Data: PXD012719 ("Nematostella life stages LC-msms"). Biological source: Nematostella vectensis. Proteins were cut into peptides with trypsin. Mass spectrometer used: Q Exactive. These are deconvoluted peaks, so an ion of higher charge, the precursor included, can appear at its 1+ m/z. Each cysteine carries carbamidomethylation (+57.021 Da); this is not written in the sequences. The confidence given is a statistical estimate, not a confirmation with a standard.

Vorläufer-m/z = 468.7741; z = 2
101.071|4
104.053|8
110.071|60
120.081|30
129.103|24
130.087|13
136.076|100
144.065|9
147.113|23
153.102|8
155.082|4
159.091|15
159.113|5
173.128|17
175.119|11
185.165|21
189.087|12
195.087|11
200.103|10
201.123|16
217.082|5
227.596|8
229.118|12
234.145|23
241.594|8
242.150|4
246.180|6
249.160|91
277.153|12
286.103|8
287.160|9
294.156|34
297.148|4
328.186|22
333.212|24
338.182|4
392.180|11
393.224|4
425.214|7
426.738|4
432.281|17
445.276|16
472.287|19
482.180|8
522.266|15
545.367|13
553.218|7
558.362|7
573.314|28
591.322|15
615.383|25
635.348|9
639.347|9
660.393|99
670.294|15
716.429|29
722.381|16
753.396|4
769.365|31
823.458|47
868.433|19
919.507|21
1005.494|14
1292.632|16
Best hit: LYDIVVSK
Conf.: 99%
Lower-ranked matches: none in contention
Mods: none; Elemental formula: C44H73N9O13; Calculated monoisotopic mass: 935.5328 Da; Precursor error: +0.9 ppm; Explained intensity: 43%; Protein: Large ribosomal subunit protein uL23 N-terminal domain-containing protein (NEMVEDRAFT_v1g160446, A7RM97); Position in protein: 114-121; Organism: Nematostella vectensis; Precursor neutral mass: 935.534 Da; Residues whose order the peaks leave open: none
Explained peaks:
y1-H2O	129.103
y1-NH3	130.087
Y immonium	136.076
y1	147.113
y2	234.145
a2	249.160
b2	277.153
int DIV	328.186
y3	333.212
b3	392.180
y4	432.281
y5	545.367
y6	660.393
y7	823.458